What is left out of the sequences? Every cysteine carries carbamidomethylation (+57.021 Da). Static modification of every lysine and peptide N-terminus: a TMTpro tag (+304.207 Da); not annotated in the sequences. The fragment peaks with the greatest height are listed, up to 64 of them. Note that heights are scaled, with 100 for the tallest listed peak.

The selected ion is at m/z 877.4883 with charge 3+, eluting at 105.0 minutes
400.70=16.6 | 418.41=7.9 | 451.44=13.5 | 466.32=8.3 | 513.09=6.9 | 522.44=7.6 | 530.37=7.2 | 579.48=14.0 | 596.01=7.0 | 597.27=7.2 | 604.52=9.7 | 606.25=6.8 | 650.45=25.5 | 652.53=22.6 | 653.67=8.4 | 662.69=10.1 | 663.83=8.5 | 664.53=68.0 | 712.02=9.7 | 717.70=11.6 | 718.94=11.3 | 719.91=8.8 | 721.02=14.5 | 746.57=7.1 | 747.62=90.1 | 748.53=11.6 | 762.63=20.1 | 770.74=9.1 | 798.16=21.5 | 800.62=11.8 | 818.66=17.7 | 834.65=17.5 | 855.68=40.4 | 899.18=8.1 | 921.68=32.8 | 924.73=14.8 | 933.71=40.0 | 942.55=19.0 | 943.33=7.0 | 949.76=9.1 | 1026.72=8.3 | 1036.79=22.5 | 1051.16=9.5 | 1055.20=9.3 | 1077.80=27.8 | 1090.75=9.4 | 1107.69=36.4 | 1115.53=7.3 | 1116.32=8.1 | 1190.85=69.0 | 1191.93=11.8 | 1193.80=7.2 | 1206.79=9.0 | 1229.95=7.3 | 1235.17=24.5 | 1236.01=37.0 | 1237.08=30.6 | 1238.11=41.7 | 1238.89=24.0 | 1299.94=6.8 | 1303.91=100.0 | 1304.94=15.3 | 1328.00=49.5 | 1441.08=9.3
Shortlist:
#1 LGELTMQLHPVADSSPAGAK (high, 99%)
Modifications: only the fixed ones
Calculated monoisotopic mass: 2629.4395 Da
Error: +1.4 ppm
Share of listed intensity explained: 73%
Cleavages seen: 18 of 19
From protein: BPTF-associated chromatin complex component 1 (BACC1, Q8IXM2)
Residues: 22-41
Taxon: Homo sapiens
Measured neutral mass: 2629.443 Da
Order not shown by the fragments: G2-E3
Fragment matches:
1303.91 → y11
747.62 → y5
1190.85 → b8
664.53 → b9^2
1328.00 → b9
855.68 → b13^2
933.71 → b15-18^2
1107.69 → y9
921.68 → y7
1077.80 → b7
650.45 → y4
652.53 → y11^2
1036.79 → y8
798.16 → b12^2
762.63 → b11^2
942.55 → b15^2
818.66 → b5
834.65 → y6
1304.94 → y11 isotope
721.02 → y12^2
579.48 → y3
451.44 → y1
800.62 → b5-18
1191.93 → b8 isotope
717.70 → b4
748.53 → y5 isotope
712.02 → y12-18^2
604.52 → b3
1090.75 → b19^2 or y9-17
1441.08 → y12
1055.20 → b18^2
949.76 → b6
1206.79 → y10
1026.72 → b17^2
899.18 → b14^2
418.41 → b1
522.44 → y2
1299.94 → a9

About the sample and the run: Species sampled: Homo sapiens. Recorded for this sample: strain: HEK293T; material: cell lysate, soluble fraction after heating; treatment: thermal gradient 42-62 °C (PISA). Digestion was done with trypsin. MS/MS on Orbitrap Eclipse, fragmentation by CID. Fragment masses are of low resolution, good to about 0.5 m/z.